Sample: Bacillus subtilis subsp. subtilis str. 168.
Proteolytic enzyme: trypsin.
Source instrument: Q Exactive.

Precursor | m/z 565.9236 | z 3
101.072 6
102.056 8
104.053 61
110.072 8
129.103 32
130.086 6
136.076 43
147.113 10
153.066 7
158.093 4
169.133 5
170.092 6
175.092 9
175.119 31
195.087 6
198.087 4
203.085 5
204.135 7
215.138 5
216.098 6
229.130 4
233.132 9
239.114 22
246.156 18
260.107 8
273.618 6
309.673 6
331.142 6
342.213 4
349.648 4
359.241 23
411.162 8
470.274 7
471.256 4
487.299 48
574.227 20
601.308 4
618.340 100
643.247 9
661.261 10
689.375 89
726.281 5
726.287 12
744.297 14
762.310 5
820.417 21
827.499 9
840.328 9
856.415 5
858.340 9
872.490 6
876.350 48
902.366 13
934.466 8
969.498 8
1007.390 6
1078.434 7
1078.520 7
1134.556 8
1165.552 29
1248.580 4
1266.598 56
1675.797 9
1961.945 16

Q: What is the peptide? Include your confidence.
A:
1. THGDYSTNMAMQLAR (99%)

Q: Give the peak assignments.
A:
- y(1), 175.119
- y(2), 246.156
- y(3), 359.241
- y(4), 487.299
- y(5), 618.340
- y(5)++, 309.673
- y(6), 689.375
- y(7), 820.417
- y(8), 934.466
- b(2), 239.114
- b(4), 411.162
- b(5), 574.227
- b(6), 661.261
- b(7), 762.310
- b(8), 876.350
- b(9), 1007.390
- b(10), 1078.434
- y(1)-NH3, 158.093
- y(2)-NH3, 229.130
- y(3)-NH3, 342.213
- y(4)-NH3, 470.274
- y(5)-NH3, 601.308
- b(6)-H2O, 643.247
- b(7)-H2O, 744.297
- b(8)-H2O, 858.340
- internal MA-CO, 175.092
- internal HG, 195.087
- internal TN-H2O, 198.087
- internal MA, 203.085
- internal TN, 216.098
- internal MQ, 260.107
- internal AMQ, 331.142
- immonium Q, 101.072
- immonium M, 104.053
- immonium H, 110.072
- immonium Y, 136.076